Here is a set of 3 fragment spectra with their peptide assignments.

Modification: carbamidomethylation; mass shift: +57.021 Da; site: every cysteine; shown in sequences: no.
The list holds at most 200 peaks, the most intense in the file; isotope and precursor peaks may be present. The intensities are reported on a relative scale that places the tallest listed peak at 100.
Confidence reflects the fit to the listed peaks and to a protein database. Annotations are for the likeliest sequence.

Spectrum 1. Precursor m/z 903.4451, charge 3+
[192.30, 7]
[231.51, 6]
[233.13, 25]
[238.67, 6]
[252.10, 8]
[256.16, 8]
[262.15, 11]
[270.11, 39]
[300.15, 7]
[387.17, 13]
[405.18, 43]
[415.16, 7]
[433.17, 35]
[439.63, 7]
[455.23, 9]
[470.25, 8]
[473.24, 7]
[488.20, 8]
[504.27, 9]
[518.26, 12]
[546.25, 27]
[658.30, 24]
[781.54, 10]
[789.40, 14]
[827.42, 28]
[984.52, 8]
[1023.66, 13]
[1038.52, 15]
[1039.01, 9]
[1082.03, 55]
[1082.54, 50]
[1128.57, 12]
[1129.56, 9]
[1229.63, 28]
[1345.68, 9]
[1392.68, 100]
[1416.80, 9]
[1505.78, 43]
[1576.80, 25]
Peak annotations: 262.15 = y(2) | 504.27 = y(4) | 827.42 = y(6) | 1128.57 = y(9) | 1229.63 = y(10) | 1392.68 = y(11) | 1505.78 = y(12) | 1576.80 = y(13) | 1038.52 = y(18)++ | 1082.03 = y(19)++ | 270.11 = b(3) | 433.17 = b(4) | 546.25 = b(5) | 455.23 = y(7)-NH3++ | 1129.56 = y(20)-H2O++ | 252.10 = b(3)-H2O | 415.16 = b(4)-H2O | 405.18 = a(4) | 518.26 = a(5) | 300.15 = internal EAV | 1082.54 = y(19)++ M+1
Peptide call: DGPYISAEEAVAIYTTTVHWLESR
Confidence: 99%
Other contenders: -
Precursor error: +0.2 ppm | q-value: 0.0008 | Protein's organism: Nematostella vectensis

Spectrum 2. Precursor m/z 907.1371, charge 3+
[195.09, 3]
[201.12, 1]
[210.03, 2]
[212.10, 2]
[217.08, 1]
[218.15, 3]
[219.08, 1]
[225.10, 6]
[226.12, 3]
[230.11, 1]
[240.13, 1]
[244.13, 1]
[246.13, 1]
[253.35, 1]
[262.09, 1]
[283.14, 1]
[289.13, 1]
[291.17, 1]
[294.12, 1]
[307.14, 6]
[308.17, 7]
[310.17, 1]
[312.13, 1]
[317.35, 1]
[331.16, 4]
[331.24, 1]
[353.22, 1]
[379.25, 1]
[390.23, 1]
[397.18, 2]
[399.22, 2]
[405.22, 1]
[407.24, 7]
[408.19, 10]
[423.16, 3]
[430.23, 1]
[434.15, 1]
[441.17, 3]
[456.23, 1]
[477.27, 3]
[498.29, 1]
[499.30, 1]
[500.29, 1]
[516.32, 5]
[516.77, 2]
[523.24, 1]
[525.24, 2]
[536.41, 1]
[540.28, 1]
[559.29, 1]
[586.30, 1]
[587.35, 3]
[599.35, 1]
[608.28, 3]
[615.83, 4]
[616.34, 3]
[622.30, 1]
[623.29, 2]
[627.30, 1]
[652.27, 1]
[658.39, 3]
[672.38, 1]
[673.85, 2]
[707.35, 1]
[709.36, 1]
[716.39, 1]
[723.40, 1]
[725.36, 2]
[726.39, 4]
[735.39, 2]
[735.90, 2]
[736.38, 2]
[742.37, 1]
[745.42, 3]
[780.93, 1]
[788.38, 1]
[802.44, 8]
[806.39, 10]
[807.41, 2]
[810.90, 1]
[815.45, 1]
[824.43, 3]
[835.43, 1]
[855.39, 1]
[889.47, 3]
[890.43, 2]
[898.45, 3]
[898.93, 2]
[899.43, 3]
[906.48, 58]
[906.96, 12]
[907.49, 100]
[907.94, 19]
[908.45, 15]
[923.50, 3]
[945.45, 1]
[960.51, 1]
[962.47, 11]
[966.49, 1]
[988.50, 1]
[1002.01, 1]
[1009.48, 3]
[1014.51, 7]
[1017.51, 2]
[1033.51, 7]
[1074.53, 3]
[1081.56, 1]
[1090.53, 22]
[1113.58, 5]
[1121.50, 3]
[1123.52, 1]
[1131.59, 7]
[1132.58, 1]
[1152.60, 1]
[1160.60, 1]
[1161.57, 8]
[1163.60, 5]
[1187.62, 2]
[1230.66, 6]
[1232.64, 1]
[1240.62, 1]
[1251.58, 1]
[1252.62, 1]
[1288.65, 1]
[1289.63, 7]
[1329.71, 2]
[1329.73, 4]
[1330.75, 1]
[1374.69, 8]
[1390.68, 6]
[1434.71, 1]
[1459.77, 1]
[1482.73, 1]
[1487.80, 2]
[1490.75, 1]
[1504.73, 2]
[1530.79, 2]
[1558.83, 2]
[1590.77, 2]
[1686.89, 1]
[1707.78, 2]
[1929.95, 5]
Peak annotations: 218.15 = y(2) | 331.24 = y(3) | 516.32 = y(5) | 587.35 = y(6) | 658.39 = y(7) | 745.42 = y(8) | 802.44 = y(9) | 962.47 = y(10) | 1033.51 = y(11) | 1090.53 = y(12) | 1161.57 = y(13) | 1289.63 = y(15) | 1390.68 = y(16) | 195.09 = b(2) | 308.17 = b(3) | 407.24 = b(4) | 516.77 = b(10)++ | 1131.59 = b(11) | 1230.66 = b(12) | 615.83 = b(12)++ | 1329.73 = b(13) | 1487.80 = b(15) | 1558.83 = b(16) | 1686.89 = b(18) | 201.12 = y(2)-NH3 | 945.45 = y(10)-NH3 | 1014.51 = b(10)-H2O | 1113.58 = b(11)-H2O | 735.39 = b(15)-H2O++ | 735.90 = b(15)-NH3++ | 835.43 = b(18)-NH3++ | 379.25 = a(4) | 212.10 = internal QT-H2O | 230.11 = internal QT | 283.14 = internal PGQ | 397.18 = internal PGQN | 525.24 = internal PGQNQ
Peptide call: GHIVPGQNQTVVVTGAAGACGSAAGQIAK
Confidence: 99%
Other contenders: -
Precursor error: +0.9 ppm | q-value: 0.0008 | Protein's organism: Nematostella vectensis

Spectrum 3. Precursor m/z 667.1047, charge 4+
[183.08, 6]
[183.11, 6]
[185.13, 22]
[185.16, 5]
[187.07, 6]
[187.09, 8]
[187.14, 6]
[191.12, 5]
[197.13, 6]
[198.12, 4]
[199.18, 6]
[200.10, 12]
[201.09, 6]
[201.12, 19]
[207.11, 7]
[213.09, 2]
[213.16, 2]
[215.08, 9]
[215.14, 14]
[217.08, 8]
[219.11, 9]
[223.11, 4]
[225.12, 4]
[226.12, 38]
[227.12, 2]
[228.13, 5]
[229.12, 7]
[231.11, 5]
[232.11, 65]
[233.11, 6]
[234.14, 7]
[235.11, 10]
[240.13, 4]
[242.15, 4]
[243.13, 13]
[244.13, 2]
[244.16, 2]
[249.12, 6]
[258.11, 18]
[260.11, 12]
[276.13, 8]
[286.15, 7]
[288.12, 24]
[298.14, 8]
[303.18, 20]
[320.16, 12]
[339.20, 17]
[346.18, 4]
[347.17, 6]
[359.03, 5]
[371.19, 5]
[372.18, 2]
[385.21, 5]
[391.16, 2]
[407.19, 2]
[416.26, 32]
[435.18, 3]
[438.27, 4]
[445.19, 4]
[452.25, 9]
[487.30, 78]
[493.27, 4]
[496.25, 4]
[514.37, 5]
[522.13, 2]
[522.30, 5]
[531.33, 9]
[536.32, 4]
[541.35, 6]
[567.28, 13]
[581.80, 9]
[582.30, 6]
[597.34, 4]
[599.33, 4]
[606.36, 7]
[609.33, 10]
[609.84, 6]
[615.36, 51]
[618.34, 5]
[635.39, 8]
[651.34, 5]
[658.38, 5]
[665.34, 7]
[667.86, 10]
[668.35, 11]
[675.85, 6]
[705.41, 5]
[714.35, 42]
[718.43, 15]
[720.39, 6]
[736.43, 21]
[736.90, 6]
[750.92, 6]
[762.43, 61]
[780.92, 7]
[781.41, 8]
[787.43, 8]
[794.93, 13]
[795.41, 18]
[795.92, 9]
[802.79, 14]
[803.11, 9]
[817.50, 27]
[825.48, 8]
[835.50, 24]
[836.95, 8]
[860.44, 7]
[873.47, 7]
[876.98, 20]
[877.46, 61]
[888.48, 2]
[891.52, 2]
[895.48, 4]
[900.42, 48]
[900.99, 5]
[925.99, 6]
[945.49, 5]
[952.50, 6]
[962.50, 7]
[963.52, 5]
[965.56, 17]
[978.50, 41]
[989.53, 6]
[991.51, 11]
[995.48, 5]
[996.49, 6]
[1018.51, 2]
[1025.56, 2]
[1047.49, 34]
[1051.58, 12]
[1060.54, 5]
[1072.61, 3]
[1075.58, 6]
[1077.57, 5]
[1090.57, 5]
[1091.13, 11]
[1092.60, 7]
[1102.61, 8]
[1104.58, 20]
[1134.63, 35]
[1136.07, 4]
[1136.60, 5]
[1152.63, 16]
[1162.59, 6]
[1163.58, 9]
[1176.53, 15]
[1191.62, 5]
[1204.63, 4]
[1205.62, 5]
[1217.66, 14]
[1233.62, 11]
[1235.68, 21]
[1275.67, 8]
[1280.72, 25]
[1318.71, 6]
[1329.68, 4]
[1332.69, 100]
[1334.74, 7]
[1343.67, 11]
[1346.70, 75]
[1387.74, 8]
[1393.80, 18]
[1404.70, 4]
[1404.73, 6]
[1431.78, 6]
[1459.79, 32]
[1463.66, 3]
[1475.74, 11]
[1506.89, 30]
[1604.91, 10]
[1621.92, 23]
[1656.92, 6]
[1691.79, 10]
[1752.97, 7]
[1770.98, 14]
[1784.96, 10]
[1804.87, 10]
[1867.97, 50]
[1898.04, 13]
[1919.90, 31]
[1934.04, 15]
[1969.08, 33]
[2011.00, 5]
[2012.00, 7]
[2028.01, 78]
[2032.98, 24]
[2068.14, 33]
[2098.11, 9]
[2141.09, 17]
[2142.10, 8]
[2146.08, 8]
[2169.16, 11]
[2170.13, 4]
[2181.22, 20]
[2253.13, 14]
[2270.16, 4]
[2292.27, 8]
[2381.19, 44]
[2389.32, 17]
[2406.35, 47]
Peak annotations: 303.18 = y(2) | 416.26 = y(3) | 487.30 = y(4) | 615.36 = y(5) | 762.43 = y(6) | 877.46 = y(7) | 978.50 = y(8) | 1077.57 = y(9) | 781.41 = y(13)++ | 1205.62 = y(20)++ | 185.13 = b(2) | 385.21 = b(4) | 496.25 = b(9)++ | 1104.58 = b(10) | 1217.66 = b(11) | 609.33 = b(11)++ | 1346.70 = b(12) | 1459.79 = b(13) | 286.15 = y(2)-NH3 | 1060.54 = y(9)-NH3 | 651.34 = y(11)-H2O++ | 1329.68 = b(12)-NH3 | 665.34 = b(12)-NH3++ | 1318.71 = a(12) | 347.17 = internal FQA | 372.18 = internal ELE | 391.16 = internal DFQ | 493.27 = internal HLLE | 609.84 = b(11)++ M+1
Peptide call: LAAENQNLHLLELEVTDFQAIQR
Confidence: 99%
Other contenders: -
Precursor error: +1.0 ppm | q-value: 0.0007

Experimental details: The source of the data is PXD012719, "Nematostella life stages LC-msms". The sample is from Nematostella vectensis. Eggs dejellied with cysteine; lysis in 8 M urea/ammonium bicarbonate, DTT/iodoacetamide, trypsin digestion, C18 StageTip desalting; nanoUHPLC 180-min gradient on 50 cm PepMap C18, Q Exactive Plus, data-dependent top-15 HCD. The protease here was trypsin. Fragments with a clear isotope pattern were recalculated as singly charged ions.